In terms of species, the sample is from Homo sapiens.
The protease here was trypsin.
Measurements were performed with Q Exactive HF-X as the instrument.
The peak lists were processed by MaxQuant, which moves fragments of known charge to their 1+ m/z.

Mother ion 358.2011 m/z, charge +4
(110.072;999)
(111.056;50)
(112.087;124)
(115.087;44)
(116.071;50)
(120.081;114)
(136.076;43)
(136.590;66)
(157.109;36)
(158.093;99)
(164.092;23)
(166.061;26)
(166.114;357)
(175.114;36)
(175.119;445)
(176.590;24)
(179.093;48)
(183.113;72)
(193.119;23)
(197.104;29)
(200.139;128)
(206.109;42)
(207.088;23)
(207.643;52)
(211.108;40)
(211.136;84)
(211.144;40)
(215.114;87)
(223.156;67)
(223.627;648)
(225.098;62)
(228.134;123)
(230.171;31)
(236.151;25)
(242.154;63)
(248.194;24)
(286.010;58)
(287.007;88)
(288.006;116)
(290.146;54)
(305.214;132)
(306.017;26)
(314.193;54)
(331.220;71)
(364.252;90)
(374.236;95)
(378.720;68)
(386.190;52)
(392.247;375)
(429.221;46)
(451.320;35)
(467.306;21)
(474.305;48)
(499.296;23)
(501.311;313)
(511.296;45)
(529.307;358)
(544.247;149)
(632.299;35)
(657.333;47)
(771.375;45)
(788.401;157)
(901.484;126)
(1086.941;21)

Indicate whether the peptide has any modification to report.
Yes. Modification(s): a TMTpro tag on the N-terminus.

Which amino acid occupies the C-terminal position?
R, arginine.

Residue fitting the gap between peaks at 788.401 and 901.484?
The match is leucine or isoleucine (L/I): gap 113.083, residue mass 113.084.

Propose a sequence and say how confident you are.
[+304.2071]-SHLNLDDRR
Est. probability: 0.99
Lower-ranked matches: none in contention

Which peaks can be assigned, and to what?
175.119 = y1 | 331.220 = y2 | 166.114 = y2++ | 223.627 = y3++ | 788.401 = y6 | 901.484 = y7 | 392.247 = b1 | 529.307 = b2 | 378.720 = b4++ | 157.109 = y1-H2O | 158.093 = y1-NH3 | 314.193 = y2-NH3 | 429.221 = y3-NH3 | 215.114 = y3-NH3++ | 544.247 = y4-NH3 | 657.333 = y5-NH3 | 771.375 = y6-NH3 | 386.190 = y6-NH3++ | 511.296 = b2-H2O | 364.252 = a1 | 501.311 = a2 | 200.139 = int LN-CO | 228.134 = int LN | 110.072 = H immonium | 112.087 = R-NH3 immonium | 305.214 = tag ion

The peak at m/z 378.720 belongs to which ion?
Identity of m/z 378.720: b4++ - the first 4 residues (SHLN), charge 2+.

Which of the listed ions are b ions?
b1, b2 and b4.